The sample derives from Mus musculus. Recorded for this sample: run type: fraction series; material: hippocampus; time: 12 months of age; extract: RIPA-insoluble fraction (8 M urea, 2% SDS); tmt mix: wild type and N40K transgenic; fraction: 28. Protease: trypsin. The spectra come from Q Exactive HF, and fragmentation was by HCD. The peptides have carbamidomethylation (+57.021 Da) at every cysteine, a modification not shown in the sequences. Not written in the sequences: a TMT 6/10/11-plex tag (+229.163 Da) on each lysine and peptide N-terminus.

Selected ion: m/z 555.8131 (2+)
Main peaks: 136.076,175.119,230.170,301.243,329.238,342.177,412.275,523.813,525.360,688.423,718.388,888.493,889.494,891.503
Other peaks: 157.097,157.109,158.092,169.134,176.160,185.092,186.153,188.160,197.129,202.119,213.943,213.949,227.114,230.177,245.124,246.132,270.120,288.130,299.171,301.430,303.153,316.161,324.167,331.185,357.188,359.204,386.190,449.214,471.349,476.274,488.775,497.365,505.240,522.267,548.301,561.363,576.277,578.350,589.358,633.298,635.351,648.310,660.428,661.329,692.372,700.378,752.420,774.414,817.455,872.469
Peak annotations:
y1	175.119
y3	359.204
y4	522.267
y5	635.351
b1	329.238
b2	476.274
b3	589.358
b4	752.420
y1-H2O	157.109
y1-NH3	158.092
y2-NH3	245.124
y3-NH3	342.177
y4-NH3	505.240
y6-CH4SO	718.388
b2-CH4SO	412.275
b3-CH4SO	525.360
b4-CH4SO	688.423
a1	301.243
a3	561.363
p-CH4SO++	523.813
imm. Y	136.076
intact tag	230.170
Proposed sequence: VM[Oxidation]LYPSR
Match confidence: 99%
Could also be: -
Molecular formula: C47[13C]4H84N11[15N]O13S
Monoisotopic mass: 1109.6106 Da
Mass error: +0.9 ppm
Matched intensity: 66%
Bond coverage: 5 of 6
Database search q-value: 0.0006
From protein: Large ribosomal subunit protein eL33 (Rpl35a, O55142)
Protein positions: 103-109
Species: Mus musculus
Measured neutral mass: 1109.612 Da
Order not fixed by the main ion series: P5-S6